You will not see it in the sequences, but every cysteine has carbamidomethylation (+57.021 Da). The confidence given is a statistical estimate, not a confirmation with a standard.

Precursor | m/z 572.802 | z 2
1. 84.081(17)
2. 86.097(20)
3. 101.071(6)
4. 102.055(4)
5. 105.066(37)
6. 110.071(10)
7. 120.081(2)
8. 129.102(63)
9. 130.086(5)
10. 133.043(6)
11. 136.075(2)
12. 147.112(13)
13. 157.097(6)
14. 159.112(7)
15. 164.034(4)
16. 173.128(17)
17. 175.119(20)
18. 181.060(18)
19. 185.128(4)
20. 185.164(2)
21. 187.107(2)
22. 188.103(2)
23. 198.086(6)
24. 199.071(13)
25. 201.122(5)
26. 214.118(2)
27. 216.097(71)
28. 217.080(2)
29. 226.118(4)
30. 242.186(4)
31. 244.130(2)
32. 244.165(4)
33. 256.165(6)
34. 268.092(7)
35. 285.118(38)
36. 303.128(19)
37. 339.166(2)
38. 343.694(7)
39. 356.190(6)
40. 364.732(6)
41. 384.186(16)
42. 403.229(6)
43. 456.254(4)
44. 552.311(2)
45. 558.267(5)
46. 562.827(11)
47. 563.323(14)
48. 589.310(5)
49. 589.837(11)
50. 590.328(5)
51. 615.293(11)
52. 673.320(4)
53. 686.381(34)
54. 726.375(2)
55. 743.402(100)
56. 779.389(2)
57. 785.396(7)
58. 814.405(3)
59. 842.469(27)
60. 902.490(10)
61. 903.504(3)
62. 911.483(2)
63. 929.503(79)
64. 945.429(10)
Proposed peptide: SQSVGPSVVER - high, 99%
Monoisotopic mass: 1143.5884 Da
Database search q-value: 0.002
Residues whose order the peaks leave open: S1-Q2, P6-V8, V9-E10
Fragment annotation: {"immonium Q": 101.071, "immonium E": 102.055, "internal-VG-CO": 129.102, "internal-VG": 157.097, "internal-SV-CO": 159.112, "y1+": 175.119, "internal-SV": 187.107, "a2+": 188.103, "b2-H2O+": 198.086, "b2-NH3+": 199.071, "b2+": 216.097, "internal-SVG-H2O": 226.118, "internal-SVG": 244.130, "b3-H2O+": 285.118, "b3+": 303.128, "y6++": 343.694, "b4-H2O+": 384.186, "y3+": 403.229, "y9-H2O++": 456.254, "y6+": 686.381, "y7-NH3+": 726.375, "y7+": 743.402, "y8+": 842.469, "y9-H2O+": 911.483, "y9+": 929.503}

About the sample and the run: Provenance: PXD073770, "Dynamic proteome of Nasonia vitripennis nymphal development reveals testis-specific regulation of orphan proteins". Organism: Nasonia vitripennis. The digestion used trypsin. Measurements were performed with Q Exactive HF as the instrument.